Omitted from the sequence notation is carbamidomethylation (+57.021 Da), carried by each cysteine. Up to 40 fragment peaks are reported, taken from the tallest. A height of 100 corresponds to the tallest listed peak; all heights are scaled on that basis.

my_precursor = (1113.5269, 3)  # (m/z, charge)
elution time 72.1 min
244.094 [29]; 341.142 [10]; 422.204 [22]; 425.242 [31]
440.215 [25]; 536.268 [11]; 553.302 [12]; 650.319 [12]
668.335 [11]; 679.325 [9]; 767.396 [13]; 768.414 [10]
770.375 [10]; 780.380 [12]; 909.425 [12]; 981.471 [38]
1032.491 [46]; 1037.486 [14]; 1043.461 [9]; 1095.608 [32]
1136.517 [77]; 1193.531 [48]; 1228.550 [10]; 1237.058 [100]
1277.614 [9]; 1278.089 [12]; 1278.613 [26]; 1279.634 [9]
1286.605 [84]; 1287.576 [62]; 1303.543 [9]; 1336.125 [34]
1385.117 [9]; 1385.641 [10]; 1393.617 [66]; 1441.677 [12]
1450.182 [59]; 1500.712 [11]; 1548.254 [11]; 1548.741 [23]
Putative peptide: ENPVLDVVSNPEQTAGEERGDGNSGFNEHLK
Match confidence: 0.90
Mods: none; Formula: C139H216N42O54; Monoisotopic mass: 3337.5447 Da; Precursor mass error: +4.2 ppm; Matched intensity: 66%; From protein: TP53-binding protein 1 (TP53BP1, Q12888); Order not shown by the fragments: E1-N2, P11-K31
Peaks accounted for: 1237.06 = y23 2+, 1286.61 = y24 2+, 1136.52 = y21 2+, 1450.18 = y27 2+, 1193.53 = y22 2+, 1032.49 = y29 3+, 1336.13 = y25 2+, 425.24 = internal PVLD, 244.09 = b2, 440.22 = b4, 422.20 = b4-H2O, 767.40 = b7, 553.30 = b5, 1278.09 = y24-NH3 2+, 1441.68 = y27-NH3 2+, 650.32 = b6-H2O, 668.34 = b6, 536.27 = b5-NH3, 1548.25 = y29 2+, 770.38 = y6-NH3, 1228.55 = y23-NH3 2+, 341.14 = b3, 1385.12 = y26-NH3 2+

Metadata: Species: Homo sapiens. Sample details: strain: U2OS; treatment: hydroxyurea; time: 24 h; extract: His10-SUMO-2 conjugate purification (denaturing). The digesting enzyme was trypsin. Fragmentation was done with HCD.